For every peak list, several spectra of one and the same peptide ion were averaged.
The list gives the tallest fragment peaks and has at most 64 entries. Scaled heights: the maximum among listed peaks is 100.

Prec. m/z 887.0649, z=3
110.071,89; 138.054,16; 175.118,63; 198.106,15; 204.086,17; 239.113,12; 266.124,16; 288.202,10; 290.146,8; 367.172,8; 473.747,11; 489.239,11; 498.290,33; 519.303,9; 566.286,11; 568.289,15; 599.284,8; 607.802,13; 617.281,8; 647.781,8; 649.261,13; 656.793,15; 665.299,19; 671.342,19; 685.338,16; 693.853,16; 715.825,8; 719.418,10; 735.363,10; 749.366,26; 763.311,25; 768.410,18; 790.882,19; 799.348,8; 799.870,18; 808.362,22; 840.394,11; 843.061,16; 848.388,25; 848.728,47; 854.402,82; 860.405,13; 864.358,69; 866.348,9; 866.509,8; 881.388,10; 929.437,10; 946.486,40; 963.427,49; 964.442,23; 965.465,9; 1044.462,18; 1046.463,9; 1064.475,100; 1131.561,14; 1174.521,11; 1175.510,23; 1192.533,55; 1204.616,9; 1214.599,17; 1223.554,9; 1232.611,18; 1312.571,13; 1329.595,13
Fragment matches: {"y1": 175.118, "y2": 290.146, "y4": 489.239, "y6": 763.311, "y7": 864.358, "y8": 963.427, "y9": 1064.475, "y10": 1192.533, "y11": 1329.595, "y11++": 665.299, "y12++": 715.825, "y14++": 808.362, "b6": 929.437, "b7": 1044.462, "y9-H2O": 1046.463, "y10-H2O": 1174.521, "y10-NH3": 1175.510, "b3-H3PO4": 498.290, "b7-H3PO4": 946.486, "b7-H3PO4++": 473.747, "b9-H3PO4": 1131.561, "b9-H3PO4++": 566.286, "b10-H3PO4": 1232.611, "b10-H2O": 1312.571, "b10-H2O++": 656.793, "b11-H3PO4++": 685.338, "prec-H3PO4+++": 854.402, "prec-NH3+++": 881.388, "int TH": 239.113, "int HQ": 266.124, "int QTH": 367.172, "immonium H": 110.071, "y8 isotope": 964.442}
Proposed peptide: [iTRAQ4plex]-RQS[Phospho]GLYDGQTHQTVTNC[Carbamidomethyl]AQDR (0.99)
Matched intensity: 67%
Species: Mus musculus
Order not fixed by the main ion series: R1-Y6, G8-Q9, N16-C17, A18-Q19

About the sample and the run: The sample was obtained from Mus musculus. Fragmentation = HCD.